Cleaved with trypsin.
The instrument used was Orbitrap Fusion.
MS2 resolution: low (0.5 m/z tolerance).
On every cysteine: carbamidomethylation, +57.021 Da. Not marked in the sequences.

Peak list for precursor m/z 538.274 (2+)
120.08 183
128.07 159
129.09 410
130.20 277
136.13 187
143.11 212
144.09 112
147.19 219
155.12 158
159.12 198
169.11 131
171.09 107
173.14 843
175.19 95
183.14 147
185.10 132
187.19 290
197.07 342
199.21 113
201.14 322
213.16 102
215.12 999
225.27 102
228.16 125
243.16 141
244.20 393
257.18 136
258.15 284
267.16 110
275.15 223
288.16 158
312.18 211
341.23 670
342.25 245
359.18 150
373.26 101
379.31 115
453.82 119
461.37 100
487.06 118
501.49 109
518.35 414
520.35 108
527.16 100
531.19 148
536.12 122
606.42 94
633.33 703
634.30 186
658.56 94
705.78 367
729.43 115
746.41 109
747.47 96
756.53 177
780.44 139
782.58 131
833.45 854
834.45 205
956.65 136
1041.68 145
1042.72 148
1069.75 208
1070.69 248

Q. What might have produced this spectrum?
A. EISIDGWQK
Probability: 99%
Lower-ranked matches: none

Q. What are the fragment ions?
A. y1 147.19, y2 275.15, y3 461.37, y4 518.35, y5 633.33, y6 746.41, y7 833.45, b2 243.16, y1-H2O 129.09, y2-H2O 257.18, y2-NH3 258.15, y6-NH3 729.43, b3-H2O 312.18, a2 215.12, immonium W 159.12, y5 isotope 634.30, y7 isotope 834.45

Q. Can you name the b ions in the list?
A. b2.

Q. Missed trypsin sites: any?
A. Zero.

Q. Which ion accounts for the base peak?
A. Ion a2 is the peak at m/z 215.12: the first 2 residues (EI), charge 1+, minus CO.